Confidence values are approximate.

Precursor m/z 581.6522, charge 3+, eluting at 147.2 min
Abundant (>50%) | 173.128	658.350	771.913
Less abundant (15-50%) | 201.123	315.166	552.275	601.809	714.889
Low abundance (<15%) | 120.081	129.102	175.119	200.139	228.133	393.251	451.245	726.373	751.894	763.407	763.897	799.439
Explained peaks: 175.119 -> y1 +R | 451.245 -> y7++ | 552.275 -> y9++ +SD | 601.809 -> y10++ +V | 658.350 -> y11++ +L | 714.889 -> y12++ +L | 771.913 -> y13++ +N | 201.123 -> b2 +SI | 315.166 -> b3 +N | 763.407 -> y13-NH3++ | 173.128 -> a2 | 200.139 -> internal IN-CO | 228.133 -> internal IN
First choice: SINLLVSDEELAQRR
Match confidence: 0.99
Lower-ranked matches: -
Mods: none
Error: +1.4 ppm
Share of listed intensity explained: 91%
Bonds covered: 7 of 14
Taxon: Pseudomonas putida
Neutral mass: 1741.935 Da

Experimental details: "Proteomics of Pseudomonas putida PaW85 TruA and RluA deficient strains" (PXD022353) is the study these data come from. The biological material was derived from Pseudomonas putida KT2440. Sample details: strain: PaW85 (KT2440 isogenic); material: whole cells; genotype: truA deletion; medium: M9 glucose + casamino acids; time: mid-log phase. Digestion: trypsin. The measurements were made on LTQ Orbitrap XL.